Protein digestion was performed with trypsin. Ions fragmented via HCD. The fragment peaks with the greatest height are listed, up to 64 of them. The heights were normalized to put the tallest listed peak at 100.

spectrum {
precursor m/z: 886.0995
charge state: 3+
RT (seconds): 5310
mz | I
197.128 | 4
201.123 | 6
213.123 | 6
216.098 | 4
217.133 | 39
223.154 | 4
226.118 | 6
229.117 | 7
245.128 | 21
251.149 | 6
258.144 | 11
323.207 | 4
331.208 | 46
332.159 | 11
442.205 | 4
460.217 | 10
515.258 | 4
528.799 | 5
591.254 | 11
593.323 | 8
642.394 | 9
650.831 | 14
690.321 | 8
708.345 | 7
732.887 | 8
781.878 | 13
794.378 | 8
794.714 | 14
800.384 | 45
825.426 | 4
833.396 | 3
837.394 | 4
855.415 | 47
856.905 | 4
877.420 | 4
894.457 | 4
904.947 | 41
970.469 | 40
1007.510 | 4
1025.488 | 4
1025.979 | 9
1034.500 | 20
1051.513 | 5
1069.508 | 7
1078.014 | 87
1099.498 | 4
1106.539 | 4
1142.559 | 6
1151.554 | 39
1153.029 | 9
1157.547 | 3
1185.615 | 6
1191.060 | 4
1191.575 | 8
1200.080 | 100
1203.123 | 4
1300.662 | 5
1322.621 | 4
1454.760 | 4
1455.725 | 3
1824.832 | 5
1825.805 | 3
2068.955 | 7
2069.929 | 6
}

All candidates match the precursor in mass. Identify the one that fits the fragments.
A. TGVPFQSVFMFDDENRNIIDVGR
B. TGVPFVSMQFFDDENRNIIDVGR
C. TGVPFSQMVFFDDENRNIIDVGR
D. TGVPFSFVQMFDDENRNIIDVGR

TGVPFSQMVFFDDENRNIIDVGR, labeled C.

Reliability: 0.99
Matched peaks: {"y20++": 1200.080, "y18++": 1078.014, "y14++": 855.415, "y3": 331.208, "y20+++": 800.384, "y15++": 904.947, "y16++": 970.469, "PF-CO internal": 217.133, "y19++": 1151.554, "PF internal": 245.128, "y17++": 1034.500, "y11++": 650.831, "y13++": 781.878, "PFS internal": 332.159, "b3": 258.144, "PFSQM internal": 591.254, "PFSQ internal": 460.217, "y17-NH3++": 1025.979, "y10++": 593.323, "y20-NH3++": 1191.575, "y12++": 708.345, "ID internal": 229.117, "y18-NH3++": 1069.508, "ID-CO internal": 201.123, "y9++": 528.799, "y11": 1300.662, "VP internal": 197.128, "SQ internal": 216.098, "y20-H2O++": 1191.060, "y17-H2O++": 1025.488}